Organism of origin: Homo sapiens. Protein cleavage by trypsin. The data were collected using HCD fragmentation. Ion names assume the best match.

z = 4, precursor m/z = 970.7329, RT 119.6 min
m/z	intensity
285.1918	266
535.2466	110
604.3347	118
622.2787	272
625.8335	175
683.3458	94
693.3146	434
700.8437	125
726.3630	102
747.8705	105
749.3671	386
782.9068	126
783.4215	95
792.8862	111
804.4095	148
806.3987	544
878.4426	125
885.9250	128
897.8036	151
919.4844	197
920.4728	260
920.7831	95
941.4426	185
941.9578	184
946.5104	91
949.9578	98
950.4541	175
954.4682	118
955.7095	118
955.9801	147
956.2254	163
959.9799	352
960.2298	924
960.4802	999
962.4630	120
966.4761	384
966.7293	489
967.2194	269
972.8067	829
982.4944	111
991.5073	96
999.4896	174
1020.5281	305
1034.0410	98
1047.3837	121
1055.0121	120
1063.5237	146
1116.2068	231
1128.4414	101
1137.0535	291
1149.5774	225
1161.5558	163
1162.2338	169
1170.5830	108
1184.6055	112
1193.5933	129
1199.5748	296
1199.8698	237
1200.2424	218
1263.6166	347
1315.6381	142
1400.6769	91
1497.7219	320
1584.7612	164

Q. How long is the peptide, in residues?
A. 33 amino acid residues.

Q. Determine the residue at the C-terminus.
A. Arginine (R)

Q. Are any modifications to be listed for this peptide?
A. Yes, this peptide carries carbamylation on the N-terminus.

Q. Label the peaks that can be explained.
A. 535.25 (y(5)), 622.28 (y(6) +S), 693.31 (y(7) +A), 806.40 (y(8) +L), 919.48 (y(9) +I), 1020.53 (y(10) +T), 1149.58 (y(11) +E), 1263.62 (y(12) +N), 1400.68 (y(13) +H), 700.84 (y(13)(2+)), 1497.72 (y(14) +P), 749.37 (y(14)(2+)), 1584.76 (y(15) +S), 792.89 (y(15)(2+)), 885.93 (y(16)(2+) +W), 949.96 (y(17)(2+) +Q), 999.49 (y(18)(2+) +V), 1063.52 (y(19)(2+) +Q), 1137.05 (y(20)(2+) +F), 1193.59 (y(21)(2+) +I), 1315.64 (y(23)(2+) +DE), 1161.56 (y(30)(3+)), 285.19 (b(2) +(+43.01)-LK), 625.83 (b(10)(2+)), 683.35 (b(11)(2+) +D), 747.87 (b(12)(2+) +E), 804.41 (b(13)(2+) +I), 991.51 (b(16)(2+) +FQV), 941.44 (y(17)-NH3(2+)), 1055.01 (y(19)-NH3(2+)), 1184.61 (y(21)-H2O(2+)), 982.49 (b(16)-H2O(2+)), 966.48 (precursor-NH3(4+)), 950.45 (y(17)(2+)+i), 966.73 (precursor-NH3(4+)+i)

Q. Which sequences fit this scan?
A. (+43.01)-LKLHSFESHKDEIFQVQWSPHNETILASSGTDR (99%)